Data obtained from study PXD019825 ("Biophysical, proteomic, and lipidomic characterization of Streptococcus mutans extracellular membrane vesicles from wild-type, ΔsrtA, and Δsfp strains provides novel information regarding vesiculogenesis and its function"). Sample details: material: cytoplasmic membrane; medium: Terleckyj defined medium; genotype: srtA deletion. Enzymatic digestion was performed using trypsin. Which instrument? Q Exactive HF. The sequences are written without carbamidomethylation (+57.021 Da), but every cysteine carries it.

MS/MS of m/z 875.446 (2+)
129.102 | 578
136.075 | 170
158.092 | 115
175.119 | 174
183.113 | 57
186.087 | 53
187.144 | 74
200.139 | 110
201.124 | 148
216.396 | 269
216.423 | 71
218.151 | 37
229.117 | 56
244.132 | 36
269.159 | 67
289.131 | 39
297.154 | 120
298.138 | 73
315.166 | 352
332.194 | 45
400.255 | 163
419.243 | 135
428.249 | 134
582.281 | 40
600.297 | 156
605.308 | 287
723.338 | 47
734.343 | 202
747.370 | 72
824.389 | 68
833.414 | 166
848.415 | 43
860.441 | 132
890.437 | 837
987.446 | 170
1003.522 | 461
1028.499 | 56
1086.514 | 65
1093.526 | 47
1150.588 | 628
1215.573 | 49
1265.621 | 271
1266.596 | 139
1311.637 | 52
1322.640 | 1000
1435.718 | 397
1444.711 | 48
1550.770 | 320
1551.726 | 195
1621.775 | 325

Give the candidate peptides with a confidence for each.
KADIGDFLGVEGEIMR, very high

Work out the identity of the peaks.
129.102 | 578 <unassigned>
136.075 | 170 <unassigned>
158.092 | 115 <y1-NH3+>
175.119 | 174 <y1+>
183.113 | 57 <b2-NH3+>
186.087 | 53 <unassigned>
187.144 | 74 <unassigned>
200.139 | 110 <b2+>
201.124 | 148 <unassigned>
216.396 | 269 <unassigned>
216.423 | 71 <unassigned>
218.151 | 37 <unassigned>
229.117 | 56 <unassigned>
244.132 | 36 <unassigned>
269.159 | 67 <unassigned>
289.131 | 39 <y2-NH3+>
297.154 | 120 <b3-H2O+>
298.138 | 73 <b3-NH3+>
315.166 | 352 <b3+>
332.194 | 45 <unassigned>
400.255 | 163 <a4+>
419.243 | 135 <y3+>
428.249 | 134 <b4+>
582.281 | 40 <b6-H2O+>
600.297 | 156 <b6+>
605.308 | 287 <y5+>
723.338 | 47 <unassigned>
734.343 | 202 <y6+>
747.370 | 72 <b7+>
824.389 | 68 <unassigned>
833.414 | 166 <y7+>
848.415 | 43 <unassigned>
860.441 | 132 <b8+>
890.437 | 837 <y8+>
987.446 | 170 <unassigned>
1003.522 | 461 <y9+>
1028.499 | 56 <unassigned>
1086.514 | 65 <unassigned>
1093.526 | 47 <unassigned>
1150.588 | 628 <y10+>
1215.573 | 49 <unassigned>
1265.621 | 271 <y11+>
1266.596 | 139 <unassigned>
1311.637 | 52 <unassigned>
1322.640 | 1000 <y12+>
1435.718 | 397 <y13+>
1444.711 | 48 <b14+>
1550.770 | 320 <y14+>
1551.726 | 195 <unassigned>
1621.775 | 325 <y15+>
Likely co-fragmented peptide: EVLDSRGNPTLEVEVYTESGAFGR, 3+, precursor 875.76. Ions: 229.117 -> b2+; 723.338 -> y7+; 824.389 -> y8+; 987.446 -> y9+; 1086.514 -> y10+